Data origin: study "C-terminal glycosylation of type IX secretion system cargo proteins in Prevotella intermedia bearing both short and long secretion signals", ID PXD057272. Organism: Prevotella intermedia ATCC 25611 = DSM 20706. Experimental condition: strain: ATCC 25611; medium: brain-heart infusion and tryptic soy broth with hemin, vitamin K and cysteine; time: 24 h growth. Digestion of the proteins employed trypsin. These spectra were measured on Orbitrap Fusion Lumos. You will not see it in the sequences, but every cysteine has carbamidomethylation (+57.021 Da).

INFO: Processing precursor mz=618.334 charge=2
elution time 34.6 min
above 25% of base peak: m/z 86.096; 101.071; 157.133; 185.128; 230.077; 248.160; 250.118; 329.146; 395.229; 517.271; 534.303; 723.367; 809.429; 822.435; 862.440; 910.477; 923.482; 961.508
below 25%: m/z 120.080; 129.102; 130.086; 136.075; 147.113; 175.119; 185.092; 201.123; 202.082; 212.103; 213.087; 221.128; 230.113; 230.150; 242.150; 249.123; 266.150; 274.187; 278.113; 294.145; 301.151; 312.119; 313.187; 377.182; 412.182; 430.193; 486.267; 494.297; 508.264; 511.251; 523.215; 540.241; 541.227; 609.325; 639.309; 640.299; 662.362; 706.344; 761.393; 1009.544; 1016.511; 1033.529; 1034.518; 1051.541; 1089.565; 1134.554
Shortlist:
* ALQTVNDVFTK [0.99]
PTMs: none
Chemical formula: C55H90N14O18
Calculated mass: 1234.6558 Da
Backbone bonds with an ion: 9 of 10
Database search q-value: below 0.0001
Residues whose order the peaks leave open: A1-L2
Ion assignments:
m/z 147.11: y1
m/z 248.16: y2
m/z 395.23: y3
m/z 494.30: y4
m/z 609.33: y5
m/z 723.37: y6
m/z 822.44: y7
m/z 923.48: y8
m/z 1051.54: y9
m/z 185.13: b2
m/z 313.19: b3
m/z 1089.57: b10
m/z 129.10: y1-H2O
m/z 130.09: y1-NH3
m/z 230.15: y2-H2O
m/z 706.34: y6-NH3
m/z 1033.53: y9-H2O
m/z 1034.52: y9-NH3
m/z 517.27: y9-H2O^2
m/z 157.13: a2
m/z 201.12: int TV
m/z 202.08: int ND-CO
m/z 212.10: int QT-H2O
m/z 221.13: int FT-CO
m/z 230.08: int ND
m/z 230.11: int QT
m/z 242.15: int LQ
m/z 249.12: int FT
m/z 329.15: int VND
m/z 430.19: int TVND
m/z 86.10: immonium L/I
m/z 101.07: immonium Q
m/z 120.08: immonium F